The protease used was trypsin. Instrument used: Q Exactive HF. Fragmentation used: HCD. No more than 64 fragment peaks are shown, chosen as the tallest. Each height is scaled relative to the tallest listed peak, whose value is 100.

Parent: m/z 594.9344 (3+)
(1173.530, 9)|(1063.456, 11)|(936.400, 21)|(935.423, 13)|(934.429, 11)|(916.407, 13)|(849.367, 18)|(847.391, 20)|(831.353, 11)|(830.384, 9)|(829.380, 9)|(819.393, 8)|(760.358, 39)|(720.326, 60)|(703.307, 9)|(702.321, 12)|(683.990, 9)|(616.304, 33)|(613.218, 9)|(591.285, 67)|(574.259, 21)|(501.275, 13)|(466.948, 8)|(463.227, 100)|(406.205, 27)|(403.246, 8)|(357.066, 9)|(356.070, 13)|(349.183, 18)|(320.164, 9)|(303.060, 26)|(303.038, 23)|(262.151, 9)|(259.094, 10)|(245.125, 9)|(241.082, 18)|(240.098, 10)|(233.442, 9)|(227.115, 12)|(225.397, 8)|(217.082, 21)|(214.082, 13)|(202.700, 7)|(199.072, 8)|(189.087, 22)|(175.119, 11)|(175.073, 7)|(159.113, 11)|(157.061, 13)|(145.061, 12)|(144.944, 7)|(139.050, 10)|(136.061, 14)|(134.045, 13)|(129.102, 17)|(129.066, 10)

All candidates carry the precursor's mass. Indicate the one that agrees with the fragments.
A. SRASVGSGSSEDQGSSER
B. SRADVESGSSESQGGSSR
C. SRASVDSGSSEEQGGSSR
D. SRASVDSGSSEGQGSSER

C: SRASVDSGSSEEQGGSSR. Count of matched b and y ions: 2 for A, 6 for B, 15 for C and 10 for D.

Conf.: confident, 99%
Peak assignments: y_1 175.119 | y_2 262.151 | y_3 349.183 | y_4 406.205 | y_5 463.227 | y_6 591.285 | y_7 720.326 | y_8 849.367 | y_9 936.400 | b_5 501.275 | b_6 616.304 | b_8 760.358 | b_9 847.391 | b_10 934.429 | b_11 1063.456 | y_2-17 245.125 | y_6-17 574.259 | y_7-18 702.321 | y_7-17 703.307 | y_8-18 831.353 | b_2-17 227.115 | b_9-18 829.380 | b_10-18 916.407 | a_9 819.393 | internal SG 145.061 | internal SS-18 157.061 | internal SS 175.073 | internal SE-28 189.087 | internal SE-18 199.072 | internal SE 217.082 | internal EE-18 241.082 | internal EE 259.094 | b_9-18 iso1 830.384